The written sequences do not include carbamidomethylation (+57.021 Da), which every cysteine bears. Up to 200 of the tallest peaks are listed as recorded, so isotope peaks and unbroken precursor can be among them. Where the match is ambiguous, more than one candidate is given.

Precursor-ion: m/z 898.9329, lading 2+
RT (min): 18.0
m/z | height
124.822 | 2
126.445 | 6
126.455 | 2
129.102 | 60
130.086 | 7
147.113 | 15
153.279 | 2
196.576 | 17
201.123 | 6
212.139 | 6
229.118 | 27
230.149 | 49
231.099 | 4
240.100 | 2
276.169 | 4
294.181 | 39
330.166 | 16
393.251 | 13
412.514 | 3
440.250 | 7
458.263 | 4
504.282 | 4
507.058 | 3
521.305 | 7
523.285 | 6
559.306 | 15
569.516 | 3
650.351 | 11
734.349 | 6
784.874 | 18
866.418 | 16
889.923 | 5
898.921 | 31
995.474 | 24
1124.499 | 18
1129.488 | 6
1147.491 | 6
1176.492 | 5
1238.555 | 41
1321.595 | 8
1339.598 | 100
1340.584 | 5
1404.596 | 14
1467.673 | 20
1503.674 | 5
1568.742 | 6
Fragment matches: 147.11 y1, 294.18 y2, 393.25 y3, 521.31 y4, 650.35 y5, 866.42 y7, 995.47 y8, 1124.50 y9, 1238.56 y10, 1339.60 y11, 1467.67 y12, 734.35 y12^2, 1568.74 y13, 784.87 y13^2, 229.12 b2, 330.17 b3, 458.26 b4, 559.31 b5, 1147.49 b10, 1404.60 b12, 1503.67 b13, 129.10 y1-18, 130.09 y1-17, 276.17 y2-18, 504.28 y4-17, 1321.60 y11-18, 440.25 b4-18, 1129.49 b10-18, 201.12 a2, 889.92 p-18^2, 212.14 int(TK-18), 230.15 int(TK), 231.10 int(ET)
First choice: VETKTNEESEEQVFK, 99%
PTMs: none
Theoretical neutral mass: 1795.8476 Da
Share of listed intensity explained: 87%
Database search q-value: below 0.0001
Stretches of unproven order: V1-E2, S9-E10

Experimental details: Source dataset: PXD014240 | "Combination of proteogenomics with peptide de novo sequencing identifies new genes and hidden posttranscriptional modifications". Origin (species): Sordaria macrospora. The proteins were cleaved with trypsin.